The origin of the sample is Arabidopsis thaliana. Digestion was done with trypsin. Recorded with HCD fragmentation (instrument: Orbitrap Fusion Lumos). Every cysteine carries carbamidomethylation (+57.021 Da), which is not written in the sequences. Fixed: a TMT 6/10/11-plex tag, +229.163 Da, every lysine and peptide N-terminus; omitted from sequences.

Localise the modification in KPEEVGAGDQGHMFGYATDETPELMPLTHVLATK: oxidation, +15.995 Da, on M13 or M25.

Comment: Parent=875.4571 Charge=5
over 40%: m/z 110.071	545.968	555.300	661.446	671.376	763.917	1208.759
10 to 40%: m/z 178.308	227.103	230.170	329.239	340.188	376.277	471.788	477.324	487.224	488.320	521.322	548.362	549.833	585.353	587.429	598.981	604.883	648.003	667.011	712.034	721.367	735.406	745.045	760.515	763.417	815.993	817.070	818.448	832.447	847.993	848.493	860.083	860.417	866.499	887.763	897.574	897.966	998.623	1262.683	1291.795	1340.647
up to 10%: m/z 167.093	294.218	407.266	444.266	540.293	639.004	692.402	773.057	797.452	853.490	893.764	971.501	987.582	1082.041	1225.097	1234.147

The site turns out to be M25: KPEEVGAGDQGHMFGYATDETPELM(+15.99)PLTHVLATK. Localization to M25 is in line with b13^3+ at 598.981, b14^3+ at 648.003 and b15^3+ at 667.011; localization to M13 is not.

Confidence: fairly confident
Interpreted peaks:
110.071 H immonium
227.103 internal PE
230.170 intact tag
294.218 b1^2+
340.188 internal PEL
376.277 y1
407.266 b3^2+
471.788 b4^2+
477.324 y2
487.224 internal PELM(+15.99)
521.322 b5^2+
548.362 y3
549.833 b6^2+
555.300 b12^3+
585.353 b7^2+
587.429 b1
598.981 b13^3+
604.883 y9^2+
648.003 b14^3+
661.446 y4
667.011 b15^3+
671.376 b9^2+
721.367 b16^3+
735.406 b10^2+
745.045 b17^3+
760.515 y5
763.917 b11^2+
815.993 y13-CH4SO^2+
817.070 b19^3+
832.447 b12^2+
847.993 y13^2+
848.493 y13^2+ iso1
860.083 b20^3+
860.417 b20^3+ iso1
893.764 b21^3+
897.574 y6
897.966 b13^2+
971.501 b14^2+
998.623 y7
1208.759 y9
1225.097 b19^2+
1291.795 y10-CH4SO